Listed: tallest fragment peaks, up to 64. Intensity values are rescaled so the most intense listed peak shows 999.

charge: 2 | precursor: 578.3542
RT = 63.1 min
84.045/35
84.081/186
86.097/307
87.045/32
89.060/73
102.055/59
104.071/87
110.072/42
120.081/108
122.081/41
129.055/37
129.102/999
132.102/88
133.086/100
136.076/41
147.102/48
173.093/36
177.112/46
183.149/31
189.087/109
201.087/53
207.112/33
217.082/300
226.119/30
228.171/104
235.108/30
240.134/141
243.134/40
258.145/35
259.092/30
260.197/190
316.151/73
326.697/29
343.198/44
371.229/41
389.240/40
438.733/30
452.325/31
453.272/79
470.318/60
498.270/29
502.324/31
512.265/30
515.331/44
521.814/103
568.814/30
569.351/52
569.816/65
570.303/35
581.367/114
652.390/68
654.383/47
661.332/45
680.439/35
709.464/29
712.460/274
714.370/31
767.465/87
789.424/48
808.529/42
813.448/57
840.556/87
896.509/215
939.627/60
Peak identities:
132.102  y1 +L
260.197  y2 +K
389.240  y3 +E
502.324  y4 +L
712.460  y6 +PI
840.556  y7 +K
939.627  y8 +V
470.318  y8++
217.082  b2 +SE
316.151  b3 +V
654.383  b6 +KPI
767.465  b7 +L
896.509  b8 +E
371.229  y3-H2O
189.087  a2
569.351  precursor-H2O++
452.325  internal KPIL
453.272  internal PILE
581.367  internal PILEK
84.045  immonium E-H2O
84.081  immonium K-NH3
86.097  immonium L/I
102.055  immonium E
Proposed sequence: SEVKPILEKL (0.99)
Modified residues: none
Formula: C53H94N12O16
Monoisotopic mass: 1154.6911 Da
Mass error: +2.4 ppm
Explained intensity: 46%
Cleavages seen: 7 of 9
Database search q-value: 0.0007
Source protein: Serine/threonine-protein phosphatase 2A 65 kDa regulatory subunit A alpha isoform (PPP2R1A, P30153)
Location: 558-567
Neutral mass: 1154.694 Da
Order not shown by the fragments: S1-E2, P5-I6

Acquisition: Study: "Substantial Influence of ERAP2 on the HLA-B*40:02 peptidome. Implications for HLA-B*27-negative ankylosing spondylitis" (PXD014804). The sample derives from Homo sapiens. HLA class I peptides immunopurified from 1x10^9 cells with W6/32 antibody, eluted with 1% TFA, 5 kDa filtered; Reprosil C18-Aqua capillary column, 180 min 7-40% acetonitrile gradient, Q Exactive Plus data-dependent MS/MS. The sample: strain: HMy2.C1R transfected with HLA-B*40:02; material: B lymphoblastoid cells; extract: HLA class I-bound peptides (W6/32 immunoaffinity, acid elution). Enzyme: none (no digestion step). The experiment used HCD for fragmentation.